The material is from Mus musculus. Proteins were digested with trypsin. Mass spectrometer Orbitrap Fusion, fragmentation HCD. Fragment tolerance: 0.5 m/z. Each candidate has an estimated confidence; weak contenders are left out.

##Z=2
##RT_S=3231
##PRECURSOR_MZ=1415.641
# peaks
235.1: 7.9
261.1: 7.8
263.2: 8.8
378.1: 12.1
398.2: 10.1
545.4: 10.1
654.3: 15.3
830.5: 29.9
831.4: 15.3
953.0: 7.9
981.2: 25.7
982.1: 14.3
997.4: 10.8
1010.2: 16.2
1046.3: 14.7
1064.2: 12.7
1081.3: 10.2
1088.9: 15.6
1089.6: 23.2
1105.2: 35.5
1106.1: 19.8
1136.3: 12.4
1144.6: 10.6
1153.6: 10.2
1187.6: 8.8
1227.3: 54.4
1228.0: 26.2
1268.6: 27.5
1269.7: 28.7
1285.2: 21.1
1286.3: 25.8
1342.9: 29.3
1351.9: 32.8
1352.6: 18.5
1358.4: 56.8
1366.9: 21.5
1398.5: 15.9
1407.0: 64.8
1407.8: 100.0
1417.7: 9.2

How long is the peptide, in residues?
It contains 23 residues.

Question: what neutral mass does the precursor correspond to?
2829.267 Da, which is the difference m/z − 1.00728 multiplied by 2.

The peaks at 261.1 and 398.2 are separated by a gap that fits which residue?
The peaks are 137.1 apart, matching histidine (H) with residue mass 137.1.

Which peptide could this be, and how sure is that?
DFDFESANAQFNKEEIDREFHNK [0.99]

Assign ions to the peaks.
1407.0 prec-H2O++, 1358.4 y(22)++, 1227.3 y(20)++, 830.5 y(6), 1342.9 b(22)++, 1010.2 y(16)++, 1088.9 y(18)++, 654.3 b(5), 831.4 y(6) 13C, 378.1 b(3), 997.4 b(9), 1144.6 y(19)-H2O++, 1153.6 y(19)++, 545.4 y(4), 398.2 y(3), 263.2 b(2), 1187.6 y(9), 235.1 a(2), 953.0 y(15)++, 261.1 y(2)

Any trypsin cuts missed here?
Yes: after K13 and R18 (2 in all).

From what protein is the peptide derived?
Protein LSM14 homolog A (Lsm14a, Q8K2F8), residues 294 to 316.

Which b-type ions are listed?
b2, b3, b5, b9 and b22.